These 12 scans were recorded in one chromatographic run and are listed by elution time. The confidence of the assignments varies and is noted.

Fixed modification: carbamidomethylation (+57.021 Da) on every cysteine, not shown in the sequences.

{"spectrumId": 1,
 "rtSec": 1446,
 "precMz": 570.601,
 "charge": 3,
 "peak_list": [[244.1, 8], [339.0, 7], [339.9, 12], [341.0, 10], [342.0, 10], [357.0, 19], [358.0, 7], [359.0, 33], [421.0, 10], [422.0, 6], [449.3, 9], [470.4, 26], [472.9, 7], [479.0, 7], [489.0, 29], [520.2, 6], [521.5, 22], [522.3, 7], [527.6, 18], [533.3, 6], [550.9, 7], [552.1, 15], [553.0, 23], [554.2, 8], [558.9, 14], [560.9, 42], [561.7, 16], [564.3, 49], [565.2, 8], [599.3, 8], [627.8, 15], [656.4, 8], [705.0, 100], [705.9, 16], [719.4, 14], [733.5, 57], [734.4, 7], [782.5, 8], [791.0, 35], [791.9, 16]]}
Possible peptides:
1) GADGPGGAGGDLATAHQEK isolated at M+1 (0.99)
Marked peaks:
| m/z | ion |
|---|---|
| 244.1 | b(3) |
| 449.3 | y(8)^2+ |
| 470.4 | y(15)^3+ |
| 527.6 | y(17)^3+ |
| 599.3 | y(12)^2+ |
| 627.8 | y(13)^2+ |
| 656.4 | y(14)^2+ |
| 705.0 | y(15)^2+ |
| 733.5 | y(16)^2+ |
| 791.0 | y(17)^2+ |

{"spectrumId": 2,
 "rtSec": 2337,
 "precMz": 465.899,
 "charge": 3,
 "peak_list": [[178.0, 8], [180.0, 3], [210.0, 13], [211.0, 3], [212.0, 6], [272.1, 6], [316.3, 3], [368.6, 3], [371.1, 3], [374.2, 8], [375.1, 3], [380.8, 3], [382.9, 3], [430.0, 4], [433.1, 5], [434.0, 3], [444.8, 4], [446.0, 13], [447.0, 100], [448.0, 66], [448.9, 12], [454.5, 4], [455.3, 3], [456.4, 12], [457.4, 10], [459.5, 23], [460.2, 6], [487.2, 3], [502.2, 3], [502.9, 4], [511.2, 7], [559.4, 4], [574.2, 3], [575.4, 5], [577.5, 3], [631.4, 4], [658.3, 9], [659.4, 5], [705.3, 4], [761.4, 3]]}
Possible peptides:
1) SSHSAFFGSLQAR isolated at M+1 (0.65)
2) anything else (0.35)
Marked peaks:
| m/z | ion |
|---|---|
| 316.3 | y(6)^2+ |
| 374.2 | y(3) |
| 375.1 | y(3) isotope |
| 382.9 | b(7)^2+ |
| 446.0 | b(9)-H2O^2+ |
| 459.5 | precursor-H2O^3+ |
| 487.2 | y(4) |
| 511.2 | b(10)^2+ |
| 575.4 | b(11)^2+ |
| 631.4 | y(6) |

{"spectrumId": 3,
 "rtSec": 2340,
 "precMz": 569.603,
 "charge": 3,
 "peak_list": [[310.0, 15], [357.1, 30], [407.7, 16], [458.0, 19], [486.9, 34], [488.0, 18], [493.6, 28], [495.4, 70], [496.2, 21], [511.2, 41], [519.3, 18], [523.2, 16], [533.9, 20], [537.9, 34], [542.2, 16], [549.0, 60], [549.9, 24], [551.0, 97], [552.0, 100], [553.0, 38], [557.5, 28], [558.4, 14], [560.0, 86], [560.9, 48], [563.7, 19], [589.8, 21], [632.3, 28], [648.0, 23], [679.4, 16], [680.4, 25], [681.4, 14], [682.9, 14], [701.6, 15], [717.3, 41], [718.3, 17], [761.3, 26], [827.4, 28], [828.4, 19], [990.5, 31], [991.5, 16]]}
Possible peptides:
1) KSDAEDAPMEIDVSAK isolated at M+1 (0.90)
Marked peaks:
| m/z | ion |
|---|---|
| 407.7 | b(8)^2+ |
| 495.4 | y(9)^2+ |
| 519.3 | y(5) |
| 537.9 | b(10)^2+ |
| 632.3 | y(6) |
| 679.4 | y(13)-H2O^2+ |
| 701.6 | b(13)^2+ |
| 717.3 | b(7) |
| 718.3 | b(7) isotope |
| 761.3 | y(7) |

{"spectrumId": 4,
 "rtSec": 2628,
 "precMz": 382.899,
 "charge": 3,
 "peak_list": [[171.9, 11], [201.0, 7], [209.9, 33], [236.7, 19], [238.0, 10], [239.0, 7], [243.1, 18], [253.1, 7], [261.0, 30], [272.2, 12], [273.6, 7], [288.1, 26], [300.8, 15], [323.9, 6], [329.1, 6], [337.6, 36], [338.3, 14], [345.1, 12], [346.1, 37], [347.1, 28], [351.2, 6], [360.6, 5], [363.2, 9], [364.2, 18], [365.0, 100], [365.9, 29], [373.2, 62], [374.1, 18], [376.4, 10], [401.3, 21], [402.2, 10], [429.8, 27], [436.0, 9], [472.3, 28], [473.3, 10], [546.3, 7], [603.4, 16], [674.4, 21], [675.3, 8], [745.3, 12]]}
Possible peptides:
1) RIFEGAALLR isolated at M+1 (0.99)
Marked peaks:
| m/z | ion |
|---|---|
| 201.0 | y(3)^2+ |
| 236.7 | y(4)^2+ |
| 253.1 | b(2)-NH3 |
| 272.2 | y(5)^2+ |
| 273.6 | b(4)^2+ |
| 288.1 | y(2) |
| 300.8 | y(6)^2+ |
| 337.6 | b(6)^2+ |
| 364.2 | b(7)-H2O^2+ |
| 365.0 | y(7)^2+ |
| 373.2 | b(7)^2+ |
| 401.3 | y(3) |
| 429.8 | b(8)^2+ or y(8)-H2O^2+ |
| 472.3 | y(4) |
| 473.3 | y(4) isotope |
| 546.3 | b(4) |
| 603.4 | b(5) |
| 674.4 | b(6) |
| 675.3 | b(6) isotope |
| 745.3 | b(7) |

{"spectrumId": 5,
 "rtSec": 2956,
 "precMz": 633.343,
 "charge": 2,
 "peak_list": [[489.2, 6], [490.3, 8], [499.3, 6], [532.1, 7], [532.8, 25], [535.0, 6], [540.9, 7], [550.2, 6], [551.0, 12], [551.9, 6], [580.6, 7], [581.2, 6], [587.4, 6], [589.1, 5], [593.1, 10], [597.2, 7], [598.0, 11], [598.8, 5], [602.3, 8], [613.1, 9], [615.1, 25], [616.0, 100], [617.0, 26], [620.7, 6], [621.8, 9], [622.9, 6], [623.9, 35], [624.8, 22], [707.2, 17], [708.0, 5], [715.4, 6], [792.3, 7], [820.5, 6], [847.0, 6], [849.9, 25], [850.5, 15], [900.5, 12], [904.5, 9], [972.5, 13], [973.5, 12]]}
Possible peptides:
1) YEGSLLIVENK isolated at M+1 (0.80)
2) anything else (0.20)
Marked peaks:
| m/z | ion |
|---|---|
| 489.2 | y(4) |
| 532.1 | b(5)-H2O |
| 550.2 | b(5) |
| 602.3 | y(5) |
| 623.9 | precursor-H2O^2+ |
| 715.4 | y(6) |
| 972.5 | y(9) |

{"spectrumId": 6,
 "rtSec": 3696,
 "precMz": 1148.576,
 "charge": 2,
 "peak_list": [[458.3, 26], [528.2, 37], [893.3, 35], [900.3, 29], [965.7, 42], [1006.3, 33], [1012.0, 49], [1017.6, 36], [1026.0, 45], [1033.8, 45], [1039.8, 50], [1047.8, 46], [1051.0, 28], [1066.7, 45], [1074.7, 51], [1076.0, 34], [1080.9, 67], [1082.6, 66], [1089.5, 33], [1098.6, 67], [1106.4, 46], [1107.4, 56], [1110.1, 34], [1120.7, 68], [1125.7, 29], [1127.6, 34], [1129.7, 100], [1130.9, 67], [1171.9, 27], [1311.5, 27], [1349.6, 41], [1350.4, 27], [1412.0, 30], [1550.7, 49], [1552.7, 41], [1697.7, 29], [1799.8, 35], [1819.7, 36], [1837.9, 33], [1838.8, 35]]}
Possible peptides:
1) AQLLATFNSYNDQFSHPITK isolated at M+1 (0.85)
2) anything else (0.15)
Marked peaks:
| m/z | ion |
|---|---|
| 458.3 | y(4) |
| 900.3 | y(15)^2+ |
| 1349.6 | y(11) |
| 1550.7 | y(13) |
| 1697.7 | y(14) |
| 1837.9 | b(16) |
| 1838.8 | b(16) isotope |

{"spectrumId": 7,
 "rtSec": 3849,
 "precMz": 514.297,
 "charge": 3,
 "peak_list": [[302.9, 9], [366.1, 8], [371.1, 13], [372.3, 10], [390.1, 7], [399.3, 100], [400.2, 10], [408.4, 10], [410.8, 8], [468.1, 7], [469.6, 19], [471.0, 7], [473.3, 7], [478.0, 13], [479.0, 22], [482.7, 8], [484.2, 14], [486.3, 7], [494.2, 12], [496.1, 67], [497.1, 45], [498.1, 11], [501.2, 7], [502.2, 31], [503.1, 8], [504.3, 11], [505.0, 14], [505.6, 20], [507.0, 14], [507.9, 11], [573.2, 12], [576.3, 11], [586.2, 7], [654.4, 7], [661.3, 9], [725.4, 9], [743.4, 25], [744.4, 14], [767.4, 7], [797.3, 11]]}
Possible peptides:
1) TSSLLAGIPETVPVR isolated at M+1 (0.70)
2) anything else (0.30)
Marked peaks:
| m/z | ion |
|---|---|
| 371.1 | y(3) or b(4)-H2O |
| 399.3 | y(7)^2+ |
| 484.2 | y(9)^2+ or b(5)-H2O |
| 502.2 | b(5) |
| 503.1 | b(5) isotope |
| 573.2 | b(6) |
| 576.3 | y(11)^2+ or b(12)-H2O^2+ |
| 743.4 | b(8) |
| 744.4 | b(8) isotope |
| 797.3 | y(7) |

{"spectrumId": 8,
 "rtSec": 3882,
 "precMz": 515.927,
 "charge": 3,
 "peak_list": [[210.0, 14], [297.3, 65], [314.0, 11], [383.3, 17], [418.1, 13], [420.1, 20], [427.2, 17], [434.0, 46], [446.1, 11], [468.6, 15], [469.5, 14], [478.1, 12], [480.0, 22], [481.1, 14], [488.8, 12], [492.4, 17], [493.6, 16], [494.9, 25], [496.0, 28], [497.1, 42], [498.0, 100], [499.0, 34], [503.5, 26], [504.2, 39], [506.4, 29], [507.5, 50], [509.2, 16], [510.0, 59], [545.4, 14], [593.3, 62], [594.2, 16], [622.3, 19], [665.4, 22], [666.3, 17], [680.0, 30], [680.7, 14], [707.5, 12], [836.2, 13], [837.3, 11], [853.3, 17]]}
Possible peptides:
1) WDEQFFVPLAHR isolated at M+1 (0.99)
Marked peaks:
| m/z | ion |
|---|---|
| 297.3 | y(5)^2+ |
| 383.3 | y(3) |
| 418.1 | b(6)-H2O^2+ |
| 420.1 | y(7)^2+ |
| 427.2 | b(6)^2+ |
| 478.1 | y(4)-H2O |
| 496.0 | y(4) |
| 593.3 | y(5) |
| 594.2 | y(5) isotope |
| 622.3 | y(10)^2+ |
| 680.0 | y(11)^2+ |
| 853.3 | b(6) |

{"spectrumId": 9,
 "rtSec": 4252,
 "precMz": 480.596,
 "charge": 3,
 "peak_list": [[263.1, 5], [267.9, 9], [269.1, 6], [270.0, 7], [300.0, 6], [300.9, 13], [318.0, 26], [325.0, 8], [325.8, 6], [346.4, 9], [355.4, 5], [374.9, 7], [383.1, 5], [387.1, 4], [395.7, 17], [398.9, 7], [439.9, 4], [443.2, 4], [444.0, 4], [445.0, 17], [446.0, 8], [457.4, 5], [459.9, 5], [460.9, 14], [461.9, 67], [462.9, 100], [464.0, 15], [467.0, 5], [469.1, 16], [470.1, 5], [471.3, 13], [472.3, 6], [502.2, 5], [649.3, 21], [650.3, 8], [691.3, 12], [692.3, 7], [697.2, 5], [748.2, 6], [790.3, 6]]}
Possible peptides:
1) SQIQAYVFDVIR isolated at M+1 (0.80)
2) anything else (0.20)
Marked peaks:
| m/z | ion |
|---|---|
| 346.4 | b(6)^2+ |
| 374.9 | y(6)^2+ |
| 395.7 | b(7)^2+ |
| 457.4 | b(4) |
| 469.1 | b(8)^2+ |
| 502.2 | y(4) |
| 649.3 | y(5) |
| 650.3 | y(5) isotope |
| 691.3 | b(6) |
| 692.3 | b(6) isotope |
| 790.3 | b(7) |

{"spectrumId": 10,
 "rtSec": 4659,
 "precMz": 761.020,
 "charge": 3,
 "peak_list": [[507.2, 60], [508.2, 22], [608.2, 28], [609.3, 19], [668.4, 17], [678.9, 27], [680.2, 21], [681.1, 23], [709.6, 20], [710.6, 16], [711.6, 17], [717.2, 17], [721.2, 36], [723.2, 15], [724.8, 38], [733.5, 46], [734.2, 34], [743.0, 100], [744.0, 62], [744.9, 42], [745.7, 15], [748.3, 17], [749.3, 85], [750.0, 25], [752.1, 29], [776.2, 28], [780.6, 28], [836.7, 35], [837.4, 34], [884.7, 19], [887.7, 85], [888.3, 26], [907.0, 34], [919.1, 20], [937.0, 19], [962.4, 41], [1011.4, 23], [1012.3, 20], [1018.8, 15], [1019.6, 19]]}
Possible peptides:
1) GFGFVTYTSAEEAGAAITGMDGK isolated at M+1 (0.60)
2) anything else (0.40)
Marked peaks:
| m/z | ion |
|---|---|
| 507.2 | y(5) |
| 608.2 | y(6) |
| 681.1 | b(13)^2+ |
| 709.6 | b(14)^2+ |
| 721.2 | y(7) |
| 780.6 | b(16)^2+ |
| 836.7 | y(17)^2+ or b(17)^2+ |
| 887.7 | b(18)^2+ |
| 907.0 | b(19)-H2O^2+ |

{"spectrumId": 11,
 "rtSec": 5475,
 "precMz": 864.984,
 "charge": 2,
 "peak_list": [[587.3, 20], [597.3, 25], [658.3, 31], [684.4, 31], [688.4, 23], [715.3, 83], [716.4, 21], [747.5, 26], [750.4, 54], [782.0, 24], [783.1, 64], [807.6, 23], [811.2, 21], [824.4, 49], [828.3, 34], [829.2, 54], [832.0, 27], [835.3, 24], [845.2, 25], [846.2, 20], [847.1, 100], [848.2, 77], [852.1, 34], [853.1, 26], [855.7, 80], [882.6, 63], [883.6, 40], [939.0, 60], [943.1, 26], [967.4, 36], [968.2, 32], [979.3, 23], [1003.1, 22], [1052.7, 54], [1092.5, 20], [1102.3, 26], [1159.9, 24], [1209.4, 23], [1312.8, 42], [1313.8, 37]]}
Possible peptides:
1) WAGTPLLLEASELLSK isolated at M+1 (0.45)
2) anything else (0.55)
Marked peaks:
| m/z | ion |
|---|---|
| 747.5 | y(7) |
| 855.7 | precursor-H2O^2+ |
| 1052.7 | b(10) |
| 1312.8 | y(12) |
| 1313.8 | y(12) isotope |

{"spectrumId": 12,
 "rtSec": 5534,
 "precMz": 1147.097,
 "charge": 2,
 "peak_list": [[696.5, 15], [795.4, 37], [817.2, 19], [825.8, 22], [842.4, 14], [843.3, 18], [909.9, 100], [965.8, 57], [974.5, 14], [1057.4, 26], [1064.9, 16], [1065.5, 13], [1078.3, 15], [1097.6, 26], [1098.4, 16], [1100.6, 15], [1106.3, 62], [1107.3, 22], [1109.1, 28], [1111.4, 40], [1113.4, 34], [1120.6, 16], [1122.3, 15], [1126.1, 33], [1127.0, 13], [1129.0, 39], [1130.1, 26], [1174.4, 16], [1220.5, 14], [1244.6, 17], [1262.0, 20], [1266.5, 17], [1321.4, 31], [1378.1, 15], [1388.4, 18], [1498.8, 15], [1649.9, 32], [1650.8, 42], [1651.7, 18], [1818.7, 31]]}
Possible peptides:
1) VFDLPAPNTASVATLVESFGTR isolated at M+1 (0.35)
2) VFDLPAPN[Deamidated]TASVATLVESFGTR (0.10)
3) anything else (0.55)
The 1 Da shift has two readings: isotope or deamidation.
Marked peaks (top candidate):
| m/z | ion |
|---|---|
| 696.5 | y(6) |
| 795.4 | y(7) |
| 825.8 | y(16)^2+ |
| 909.9 | y(18)^2+ |
| 965.8 | y(19)^2+ |
| 1113.4 | b(11) |
| 1266.5 | y(12) or b(13)-NH3 |
| 1649.9 | y(16) |

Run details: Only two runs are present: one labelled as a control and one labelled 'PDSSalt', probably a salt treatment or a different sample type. Proteolysis was carried out with trypsin. Dissociation method: CID. Fragment m/z values are accurate only to about 0.5.